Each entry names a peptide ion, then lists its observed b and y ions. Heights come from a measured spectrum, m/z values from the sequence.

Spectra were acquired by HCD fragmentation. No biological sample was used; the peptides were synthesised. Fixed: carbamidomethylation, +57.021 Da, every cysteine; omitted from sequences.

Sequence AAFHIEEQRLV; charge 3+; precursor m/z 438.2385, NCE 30
118.086 <14>[y_1] 143.081 <22>[b_2] 231.170 <3>[y_2] 387.271 <8>[y_3] 427.209 <9>[b_4]
512.283 <92>[y_8^2] 515.330 <29>[y_4] 540.293 <5>[b_5] 541.773 <7>[b_9^2] 585.817 <48>[y_9^2]
598.315 <5>[b_10^2] 621.336 <37>[y_10^2] 644.373 <30>[y_5] 773.415 <67>[y_6] 886.499 <100>[y_7]
1023.558 <5>[y_8]

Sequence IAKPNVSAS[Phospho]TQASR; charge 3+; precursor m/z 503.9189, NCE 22
175.119 <5>[y_1] 185.128 <26>[b_2] 231.127 <4>[y_4^2] 262.151 <16>[y_2] 281.651 <11>[y_5^2]
312.197 <28>[b_6^2] 313.223 <7>[b_3] 333.188 <54>[y_3] 355.713 <41>[b_7^2] 365.150 <5>[y_6^2]
391.232 <16>[b_8^2] 400.669 <16>[y_7^2] 444.185 <28>[y_8^2] 461.247 <57>[y_4] 493.719 <4>[y_9^2]
524.319 <15>[b_5] 562.294 <23>[y_5] 589.284 <8>[b_11^2] 599.267 <48>[y_11^2] 623.388 <56>[b_6]
624.803 <3>[b_12^2] 663.314 <77>[y_12^2] 698.833 <100>[y_13^2] 710.420 <30>[b_7] 729.293 <32>[y_6]
781.457 <14>[b_8] 800.330 <20>[y_7] 887.362 <18>[y_8]

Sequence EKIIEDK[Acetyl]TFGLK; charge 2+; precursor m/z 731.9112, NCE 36
147.113 <22>[y_1] 258.145 <37>[b_2] 260.197 <7>[y_2] 317.218 <29>[y_3] 371.229 <94>[b_3]
464.287 <48>[y_4] 484.313 <8>[b_4] 565.334 <37>[y_5] 667.390 <5>[y_11^2] 735.440 <43>[y_6]
850.467 <36>[y_7] 979.509 <87>[y_8] 1092.594 <100>[y_9] 1205.678 <53>[y_10]

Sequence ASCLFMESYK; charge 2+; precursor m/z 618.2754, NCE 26
147.113 <7>[y_1] 159.076 <13>[b_2] 310.176 <3>[y_2] 319.107 <23>[b_3] 397.208 <15>[y_3]
432.191 <7>[b_4] 526.251 <12>[y_4] 539.241 <46>[y_8^2] 579.260 <7>[b_5] 582.757 <12>[y_9^2]
657.291 <40>[y_5] 804.360 <100>[y_6] 917.444 <66>[y_7] 1077.474 <31>[y_8] 1164.506 <5>[y_9]

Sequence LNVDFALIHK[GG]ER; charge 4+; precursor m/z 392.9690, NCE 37
175.119 <20>[y_1] 228.134 <54>[b_2] 304.162 <21>[y_2] 327.203 <7>[b_3] 342.183 <100>[y_4^2]
398.725 <18>[y_5^2] 442.230 <11>[b_4] 455.267 <11>[y_6^2] 490.785 <6>[y_7^2] 546.299 <67>[y_3]
683.358 <99>[y_4] 796.442 <36>[y_5] 909.526 <11>[y_6] 980.564 <5>[y_7]

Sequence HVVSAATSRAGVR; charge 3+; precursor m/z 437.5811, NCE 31
175.119 <5>[y_1] 237.135 <33>[b_2] 336.203 <6>[b_3] 402.246 <2>[y_4] 409.236 <2>[y_8^2]
444.754 <4>[y_9^2] 488.270 <56>[y_10^2] 537.804 <100>[y_11^2]

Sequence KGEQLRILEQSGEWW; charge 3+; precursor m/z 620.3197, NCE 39
186.124 <5>[b_2] 205.097 <100>[y_1] 315.166 <5>[b_3] 356.709 <8>[b_6^2] 391.176 <17>[y_2]
413.251 <3>[b_7^2] 443.225 <3>[b_4] 469.793 <14>[b_8^2] 534.314 <22>[b_9^2] 556.309 <3>[b_5]
598.343 <20>[b_10^2] 641.859 <12>[b_11^2] 670.370 <26>[b_12^2] 712.410 <19>[b_6] 734.891 <20>[b_13^2]
825.494 <8>[b_7] 938.578 <13>[b_8] 1067.621 <31>[b_9] 1195.679 <7>[b_10] 1339.733 <6>[b_12]
1468.775 <11>[b_13]

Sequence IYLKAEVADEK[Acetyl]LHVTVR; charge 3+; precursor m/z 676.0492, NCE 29
175.119 <18>[y_1] 277.155 <52>[b_2] 306.185 <15>[y_5^2] 362.727 <2>[y_6^2] 375.235 <35>[y_3]
390.239 <10>[b_3] 447.780 <5>[y_7^2] 474.303 <35>[y_4] 512.301 <25>[y_8^2] 569.814 <32>[y_9^2]
589.371 <9>[b_5] 605.333 <63>[y_10^2] 611.362 <66>[y_5] 654.867 <32>[y_11^2] 718.413 <4>[b_6]
719.388 <34>[y_12^2] 724.446 <38>[y_6] 754.907 <100>[y_13^2] 776.922 <10>[b_13^2] 818.954 <64>[y_14^2]
875.497 <51>[y_15^2] 894.552 <17>[y_7] 957.028 <13>[y_16^2] 1003.546 <4>[b_9] 1023.595 <12>[y_8]
1138.621 <16>[y_9] 1209.659 <15>[y_10]